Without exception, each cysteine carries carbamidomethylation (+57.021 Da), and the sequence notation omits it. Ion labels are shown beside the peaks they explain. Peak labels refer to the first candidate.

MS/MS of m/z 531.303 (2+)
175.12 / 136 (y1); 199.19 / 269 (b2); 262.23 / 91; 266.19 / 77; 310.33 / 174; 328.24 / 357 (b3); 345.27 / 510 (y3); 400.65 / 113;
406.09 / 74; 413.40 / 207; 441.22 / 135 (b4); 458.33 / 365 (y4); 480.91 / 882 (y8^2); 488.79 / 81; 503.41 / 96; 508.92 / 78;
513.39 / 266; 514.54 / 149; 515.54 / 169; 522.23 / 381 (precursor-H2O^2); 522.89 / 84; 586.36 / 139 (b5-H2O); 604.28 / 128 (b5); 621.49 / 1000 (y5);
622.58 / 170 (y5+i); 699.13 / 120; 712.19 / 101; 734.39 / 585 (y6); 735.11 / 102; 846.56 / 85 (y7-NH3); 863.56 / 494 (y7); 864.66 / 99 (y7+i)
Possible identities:
1. TPEIYLGIR	secure, 99%
PTMs: none
Molecular formula: C49H80N12O14
Calculated monoisotopic mass: 1060.5917 Da
Share of listed intensity explained: 74%
Cleavages seen: 7 of 8
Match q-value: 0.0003
Measured neutral mass: 1060.591 Da
Order taken from the database: G7-I8

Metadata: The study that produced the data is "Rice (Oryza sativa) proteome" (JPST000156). In terms of species, the sample is from Oryza sativa. Experimental condition: material: undifferentiated cultured cells; extract: tryptic digest. Proteins were proteolysed with trypsin. The mass spectrometer was LTQ Orbitrap. Fragment tolerance: 0.5 m/z.